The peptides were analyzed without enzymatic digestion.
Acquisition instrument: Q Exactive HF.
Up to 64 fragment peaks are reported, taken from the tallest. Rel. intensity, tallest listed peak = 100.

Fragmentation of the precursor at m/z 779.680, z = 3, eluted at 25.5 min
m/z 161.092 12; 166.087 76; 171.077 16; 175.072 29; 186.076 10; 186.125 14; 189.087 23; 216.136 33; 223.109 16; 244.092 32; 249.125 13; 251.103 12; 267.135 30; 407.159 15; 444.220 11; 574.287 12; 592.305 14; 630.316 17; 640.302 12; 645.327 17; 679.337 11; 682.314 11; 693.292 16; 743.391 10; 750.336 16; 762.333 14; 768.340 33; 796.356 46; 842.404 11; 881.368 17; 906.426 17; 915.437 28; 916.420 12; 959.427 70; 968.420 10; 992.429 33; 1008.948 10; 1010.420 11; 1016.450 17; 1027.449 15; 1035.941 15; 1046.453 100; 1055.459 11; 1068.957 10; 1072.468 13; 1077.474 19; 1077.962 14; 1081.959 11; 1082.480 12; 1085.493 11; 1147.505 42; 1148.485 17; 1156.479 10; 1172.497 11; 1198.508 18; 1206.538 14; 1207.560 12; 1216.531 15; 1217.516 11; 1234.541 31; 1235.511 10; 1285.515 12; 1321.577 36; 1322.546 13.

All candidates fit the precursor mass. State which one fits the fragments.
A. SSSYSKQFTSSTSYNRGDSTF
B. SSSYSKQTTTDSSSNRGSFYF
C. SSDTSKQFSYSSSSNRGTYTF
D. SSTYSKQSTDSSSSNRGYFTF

Answer: A, SSSYSKQFTSSTSYNRGDSTF.

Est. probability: 0.99
Ions assigned: y9 at 1046.453, y1 at 166.087, y8 at 959.427, y7 at 796.356, y10 at 1147.505, y12 at 1321.577, b7 at 768.340, b18 2+ at 992.429, int(SK) at 216.136, b3-H2O at 244.092, y11 at 1234.541, y2 at 267.135, b2 at 175.072, b8 at 915.437, int(TS) at 189.087, b20-H2O 2+ at 1077.474, b16 2+ at 906.426, b9 at 1016.450, b7-H2O at 750.336, int(TS-H2O) at 171.077, int(SY-CO) at 223.109, y11-H2O at 1216.531, b4-H2O at 407.159, b19-NH3 2+ at 1027.449, b19 2+ at 1035.941, b14-H2O 2+ at 762.333, b20-NH3 2+ at 1077.962, y2-H2O at 249.125, int(SY) at 251.103, b6 at 640.302, int(TS-CO) at 161.092, y6 at 682.314, y11-NH3 at 1217.516, b10-H2O at 1085.493